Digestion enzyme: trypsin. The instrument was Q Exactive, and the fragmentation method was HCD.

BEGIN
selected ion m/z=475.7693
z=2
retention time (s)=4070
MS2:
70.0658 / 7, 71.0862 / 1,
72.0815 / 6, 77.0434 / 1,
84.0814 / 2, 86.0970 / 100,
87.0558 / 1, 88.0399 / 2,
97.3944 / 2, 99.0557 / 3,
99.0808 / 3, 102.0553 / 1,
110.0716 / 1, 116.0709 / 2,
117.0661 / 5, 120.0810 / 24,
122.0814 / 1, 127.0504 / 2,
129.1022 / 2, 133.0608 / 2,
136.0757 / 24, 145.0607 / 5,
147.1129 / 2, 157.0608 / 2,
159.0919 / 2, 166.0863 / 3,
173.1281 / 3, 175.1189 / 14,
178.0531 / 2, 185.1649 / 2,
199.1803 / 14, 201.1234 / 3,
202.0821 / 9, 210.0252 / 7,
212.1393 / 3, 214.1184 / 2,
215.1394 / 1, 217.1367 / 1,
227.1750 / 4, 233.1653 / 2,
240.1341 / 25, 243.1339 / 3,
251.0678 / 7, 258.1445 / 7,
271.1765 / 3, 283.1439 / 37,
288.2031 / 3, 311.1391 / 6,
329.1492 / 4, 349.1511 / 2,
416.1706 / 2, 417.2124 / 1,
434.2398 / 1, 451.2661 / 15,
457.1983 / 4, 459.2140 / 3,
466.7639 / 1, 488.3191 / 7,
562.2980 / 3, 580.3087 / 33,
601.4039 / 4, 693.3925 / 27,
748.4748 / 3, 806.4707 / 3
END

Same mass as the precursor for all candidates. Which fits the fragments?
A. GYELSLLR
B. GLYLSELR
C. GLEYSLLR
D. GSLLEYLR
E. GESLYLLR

Which one? D, GSLLEYLR. Number of matched b and y ions: 4 for A, 2 for B, 3 for C, 8 for D and 2 for E.

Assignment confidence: confident, 99%
Assigned peaks: imm. L/I = 86.0970 | y4 = 580.3087 | y5 = 693.3925 | b3-H2O = 240.1341 | imm. Y = 136.0757 | y3 = 451.2661 | int LL-CO = 199.1803 | y1 = 175.1189 | b3 = 258.1445 | b2 = 145.0607 | a2 = 117.0661 | int LL = 227.1750 | int SL-CO = 173.1281 | y2 = 288.2031 | int SL = 201.1234 | y6 = 806.4707 | y2-NH3 = 271.1765 | y4-H2O = 562.2980 | int LE = 243.1339 | b2-H2O = 127.0504 | imm. E = 102.0553 | int LE-CO = 215.1394 | precursor-H2O++ = 466.7639 | y3-NH3 = 434.2398